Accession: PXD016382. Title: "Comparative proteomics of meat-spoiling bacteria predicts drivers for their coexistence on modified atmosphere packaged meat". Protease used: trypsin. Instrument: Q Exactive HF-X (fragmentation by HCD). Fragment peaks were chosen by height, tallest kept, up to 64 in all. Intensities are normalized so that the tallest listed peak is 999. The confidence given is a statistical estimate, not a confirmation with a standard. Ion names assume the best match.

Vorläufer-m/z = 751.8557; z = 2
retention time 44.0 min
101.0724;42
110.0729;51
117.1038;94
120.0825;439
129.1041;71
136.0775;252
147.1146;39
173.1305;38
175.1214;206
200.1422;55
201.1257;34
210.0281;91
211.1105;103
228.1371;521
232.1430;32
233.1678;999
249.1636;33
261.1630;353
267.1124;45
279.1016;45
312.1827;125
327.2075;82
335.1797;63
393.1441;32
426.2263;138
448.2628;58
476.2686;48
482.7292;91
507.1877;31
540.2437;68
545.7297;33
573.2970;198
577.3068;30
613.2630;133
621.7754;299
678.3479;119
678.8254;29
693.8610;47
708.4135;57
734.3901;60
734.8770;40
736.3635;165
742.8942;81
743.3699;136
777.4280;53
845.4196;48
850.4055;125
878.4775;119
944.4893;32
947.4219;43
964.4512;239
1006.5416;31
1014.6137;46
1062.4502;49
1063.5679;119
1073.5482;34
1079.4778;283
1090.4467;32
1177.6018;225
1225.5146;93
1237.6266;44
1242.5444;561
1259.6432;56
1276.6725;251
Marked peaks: 110.0729 -> imm(H), 120.0825 -> imm(F), 136.0775 -> imm(Y), 175.1214 -> y1+, 233.1678 -> a2+, 261.1630 -> b2+, 279.1016 -> int. YD, 312.1827 -> y2+, 393.1441 -> int. YDN, 426.2263 -> y3+, 482.7292 -> y7++, 507.1877 -> int. YDNN, 540.2437 -> y8++, 573.2970 -> y4+, 613.2630 -> y9-NH3++, 621.7754 -> y9++, 736.3635 -> y5+, 850.4055 -> y6+, 947.4219 -> y7-NH3+, 964.4512 -> y7+, 1062.4502 -> y8-NH3+, 1079.4778 -> y8+, 1225.5146 -> y9-NH3+, 1242.5444 -> y9+
Best match: FIYDNNYFNHR
Posterior probability: 99%
Modified residues: none | Error: +15.3 ppm | Cleavages seen: 9 of 10 | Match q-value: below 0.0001 | Neutral mass: 1501.697 Da | Residues whose order the peaks leave open: F1-I2
Further peaks fit a co-eluting peptide: VQVNGQTVTELGMK/2 at m/z 752.41, with 147.1146 -> y1+, 228.1371 -> b2+, 327.2075 -> b3+, 335.1797 -> y3+, 448.2628 -> y4+, 577.3068 -> y5+, 777.4280 -> y7+, 878.4775 -> y8+, 1006.5416 -> y9+, 1177.6018 -> y11+, 1276.6725 -> y12+